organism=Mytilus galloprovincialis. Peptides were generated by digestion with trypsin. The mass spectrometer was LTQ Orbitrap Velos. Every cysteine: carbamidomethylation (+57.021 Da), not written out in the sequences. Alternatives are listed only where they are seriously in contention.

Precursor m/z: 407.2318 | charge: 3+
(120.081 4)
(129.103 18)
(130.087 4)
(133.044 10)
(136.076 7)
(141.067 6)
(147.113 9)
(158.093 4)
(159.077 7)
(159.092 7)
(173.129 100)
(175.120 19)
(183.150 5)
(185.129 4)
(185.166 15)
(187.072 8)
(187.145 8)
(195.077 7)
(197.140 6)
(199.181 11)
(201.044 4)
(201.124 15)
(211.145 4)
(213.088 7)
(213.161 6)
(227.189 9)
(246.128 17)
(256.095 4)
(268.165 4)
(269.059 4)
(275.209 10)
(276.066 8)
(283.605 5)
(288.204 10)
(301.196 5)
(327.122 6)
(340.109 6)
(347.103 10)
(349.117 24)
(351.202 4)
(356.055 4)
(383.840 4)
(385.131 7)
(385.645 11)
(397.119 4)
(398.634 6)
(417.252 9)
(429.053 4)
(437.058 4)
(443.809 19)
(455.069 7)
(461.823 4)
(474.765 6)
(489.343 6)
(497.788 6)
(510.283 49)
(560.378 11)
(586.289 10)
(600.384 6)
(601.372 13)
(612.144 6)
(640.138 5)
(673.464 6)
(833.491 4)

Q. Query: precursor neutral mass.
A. The m/z less the proton mass (1.00728), all multiplied by 3, is 1218.674 Da.

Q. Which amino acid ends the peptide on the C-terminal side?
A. That is lysine (K).

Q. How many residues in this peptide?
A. Residue count: 11.

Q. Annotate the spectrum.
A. 147.113 -> y(1) +K | 275.209 -> y(2) +K | 489.343 -> y(4) +TL | 560.378 -> y(5) +A | 673.464 -> y(6) +I | 833.491 -> y(7) +C | 417.252 -> y(7)²⁺ | 474.765 -> y(8)²⁺ +D | 510.283 -> y(9)²⁺ +A | 201.124 -> b(2) +SI | 129.103 -> y(1)-H2O | 130.087 -> y(1)-NH3 | 173.129 -> a(2) | 347.103 -> internal ADC | 133.044 -> immonium C(cam)

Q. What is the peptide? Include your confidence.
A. SIADCIATLKK
ID confidence: 0.99
Other candidates: n/a

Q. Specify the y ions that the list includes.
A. y1, y2, y4, y5, y6, y7, y8 and y9.

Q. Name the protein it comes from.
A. ATP synthase subunit b (MGAL_10B057900, A0A8B6F178), residues 269 to 279 (other genes whose proteins hold it: 1).